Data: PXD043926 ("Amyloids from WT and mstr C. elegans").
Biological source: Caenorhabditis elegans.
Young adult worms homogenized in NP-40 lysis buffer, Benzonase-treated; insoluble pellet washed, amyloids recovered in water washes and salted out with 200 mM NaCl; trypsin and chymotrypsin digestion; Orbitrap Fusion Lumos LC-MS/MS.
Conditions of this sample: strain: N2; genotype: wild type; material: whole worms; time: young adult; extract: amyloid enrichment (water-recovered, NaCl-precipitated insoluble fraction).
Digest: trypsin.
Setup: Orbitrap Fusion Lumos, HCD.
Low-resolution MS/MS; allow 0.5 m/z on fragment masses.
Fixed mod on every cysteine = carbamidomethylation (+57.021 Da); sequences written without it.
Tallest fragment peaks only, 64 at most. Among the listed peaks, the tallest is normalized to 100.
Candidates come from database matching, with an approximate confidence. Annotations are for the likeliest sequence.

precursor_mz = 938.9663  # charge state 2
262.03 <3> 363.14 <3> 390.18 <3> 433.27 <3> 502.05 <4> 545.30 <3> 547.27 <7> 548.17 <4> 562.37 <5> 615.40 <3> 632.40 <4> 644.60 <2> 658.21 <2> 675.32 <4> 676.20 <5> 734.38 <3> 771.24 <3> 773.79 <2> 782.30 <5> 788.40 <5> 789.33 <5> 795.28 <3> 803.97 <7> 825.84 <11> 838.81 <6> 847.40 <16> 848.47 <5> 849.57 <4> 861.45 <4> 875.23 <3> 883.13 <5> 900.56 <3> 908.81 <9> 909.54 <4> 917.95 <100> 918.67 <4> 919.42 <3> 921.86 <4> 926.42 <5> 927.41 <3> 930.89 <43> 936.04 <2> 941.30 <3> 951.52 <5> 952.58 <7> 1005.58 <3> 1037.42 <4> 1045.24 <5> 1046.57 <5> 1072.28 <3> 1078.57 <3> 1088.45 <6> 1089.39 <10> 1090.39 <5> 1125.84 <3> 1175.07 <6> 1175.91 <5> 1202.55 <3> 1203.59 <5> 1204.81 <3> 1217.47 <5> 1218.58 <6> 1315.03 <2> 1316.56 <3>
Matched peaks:
  930.89 parent-NH3^2
  847.40 y_13^2
  1089.39 b_9
  547.27 b_5
  1088.45 y_8
  789.33 b_7
  562.37 y_4
  926.42 b_8
  951.52 y_7
  1090.39 b_9+i
  1217.47 y_9
  788.40 y_6
  675.32 y_5
  632.40 a_6
  927.41 b_8+i
  433.27 y_3
  1202.55 b_10
  262.03 y_2
Interpretation: LASCDIEHYLLEK(carb)SR (0.90)
Modifications: carbamylation on K13 | Formula: C80H129N23O27S | Calculated monoisotopic mass: 1875.9149 Da | Explained intensity: 32% | Observed mass: 1875.918 Da | Residues whose order the peaks leave open: L1-A2, S3-D5, S14-R15